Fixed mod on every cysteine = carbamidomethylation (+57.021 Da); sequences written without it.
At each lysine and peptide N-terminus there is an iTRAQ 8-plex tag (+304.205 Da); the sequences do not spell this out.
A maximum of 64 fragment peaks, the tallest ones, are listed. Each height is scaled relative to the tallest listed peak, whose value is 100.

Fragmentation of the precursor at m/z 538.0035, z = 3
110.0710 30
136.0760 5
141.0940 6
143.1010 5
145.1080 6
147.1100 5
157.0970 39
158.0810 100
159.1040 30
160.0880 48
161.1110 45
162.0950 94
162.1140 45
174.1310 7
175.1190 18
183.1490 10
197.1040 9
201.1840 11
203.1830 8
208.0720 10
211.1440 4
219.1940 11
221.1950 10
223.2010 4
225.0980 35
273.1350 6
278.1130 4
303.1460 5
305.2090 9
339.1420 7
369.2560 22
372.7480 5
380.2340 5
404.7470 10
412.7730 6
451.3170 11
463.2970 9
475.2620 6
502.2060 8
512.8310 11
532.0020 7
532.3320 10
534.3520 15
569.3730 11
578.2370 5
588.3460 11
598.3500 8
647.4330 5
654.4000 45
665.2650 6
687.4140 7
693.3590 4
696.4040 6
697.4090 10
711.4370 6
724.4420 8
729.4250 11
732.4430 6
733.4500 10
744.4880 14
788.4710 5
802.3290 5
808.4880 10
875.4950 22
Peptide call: KSTVLVSNR
Posterior probability: 90%
Modified residues: only the fixed ones
Precursor error: -2.6 ppm
Protein match: C2H2-type domain-containing protein (PTTT1_LOCUS23395, A0A8J9X3M1)
Protein's organism: Phaeodactylum tricornutum
Fragment ions:
875.50  y8
369.26  b1++
175.12  y1
588.35  y5
512.83  b4++
569.37  b5++
532.33  parent-NH3+++
463.30  b3++
532.00  parent-H2O+++
687.41  y6
475.26  y4
412.77  b2++
788.47  y7

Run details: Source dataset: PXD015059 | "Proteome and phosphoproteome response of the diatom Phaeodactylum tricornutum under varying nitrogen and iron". Derived from Phaeodactylum tricornutum. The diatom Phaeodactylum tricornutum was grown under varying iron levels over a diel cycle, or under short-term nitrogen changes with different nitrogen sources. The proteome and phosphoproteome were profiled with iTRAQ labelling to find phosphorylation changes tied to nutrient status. Conditions of this sample: material: cells. Proteins were cut into peptides with trypsin. Tandem mass spectra were obtained on LTQ Orbitrap Velos.